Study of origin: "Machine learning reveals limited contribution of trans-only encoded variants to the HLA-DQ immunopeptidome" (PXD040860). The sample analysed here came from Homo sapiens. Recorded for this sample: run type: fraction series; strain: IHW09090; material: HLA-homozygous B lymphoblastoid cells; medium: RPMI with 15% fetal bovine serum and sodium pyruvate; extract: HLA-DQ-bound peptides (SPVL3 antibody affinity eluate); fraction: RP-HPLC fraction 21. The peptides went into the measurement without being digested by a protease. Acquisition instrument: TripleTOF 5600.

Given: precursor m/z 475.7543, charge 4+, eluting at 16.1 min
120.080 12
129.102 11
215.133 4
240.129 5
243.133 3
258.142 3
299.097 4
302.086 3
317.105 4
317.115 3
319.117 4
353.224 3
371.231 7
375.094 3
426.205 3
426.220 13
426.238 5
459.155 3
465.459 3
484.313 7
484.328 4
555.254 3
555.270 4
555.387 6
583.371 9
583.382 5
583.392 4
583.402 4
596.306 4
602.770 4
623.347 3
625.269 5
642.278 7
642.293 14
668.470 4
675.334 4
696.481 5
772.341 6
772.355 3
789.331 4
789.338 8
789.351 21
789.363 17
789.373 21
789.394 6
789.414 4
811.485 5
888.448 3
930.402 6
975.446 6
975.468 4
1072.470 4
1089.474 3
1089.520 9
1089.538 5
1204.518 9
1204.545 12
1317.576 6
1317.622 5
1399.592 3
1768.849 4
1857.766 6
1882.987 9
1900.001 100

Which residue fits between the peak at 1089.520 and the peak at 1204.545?
Delta = 115.025; match: aspartate (D) (residue mass 115.027).

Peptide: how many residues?
16 residues.

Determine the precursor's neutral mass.
The value is 1898.988 Da, the product of (m/z − 1.00728) and 4.

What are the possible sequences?
LEKIVLDNSVFSEHRN
Confidence: 99%

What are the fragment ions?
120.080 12 imm. F
129.102 11 ?
215.133 4 ?
240.129 5 ?
243.133 3 b2
258.142 3 ?
299.097 4 ?
302.086 3 ?
317.105 4 ?
317.115 3 ?
319.117 4 ?
353.224 3 b3-H2O
371.231 7 b3
375.094 3 ?
426.205 3 ?
426.220 13 y3
426.238 5 ?
459.155 3 ?
465.459 3 ?
484.313 7 b4
484.328 4 ?
555.254 3 ?
555.270 4 y4
555.387 6 a5
583.371 9 ?
583.382 5 b5
583.392 4 ?
583.402 4 ?
596.306 4 y15³⁺
602.770 4 y10²⁺
623.347 3 ?
625.269 5 y5-NH3
642.278 7 ?
642.293 14 y5
668.470 4 ?
675.334 4 ?
696.481 5 ?
772.341 6 y6-NH3
772.355 3 ?
789.331 4 ?
789.338 8 ?
789.351 21 ?
789.363 17 y6
789.373 21 ?
789.394 6 ?
789.414 4 ?
811.485 5 b7
888.448 3 y7
930.402 6 ?
975.446 6 ?
975.468 4 y8
1072.470 4 y9-NH3
1089.474 3 ?
1089.520 9 y9
1089.538 5 ?
1204.518 9 ?
1204.545 12 y10
1317.576 6 ?
1317.622 5 y11
1399.592 3 ?
1768.849 4 ?
1857.766 6 ?
1882.987 9 ?
1900.001 100 precursor

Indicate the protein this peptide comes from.
Clathrin heavy chain 2 (CLTCL1, P53675), residues 1008 to 1023 (shared; other genes: 1).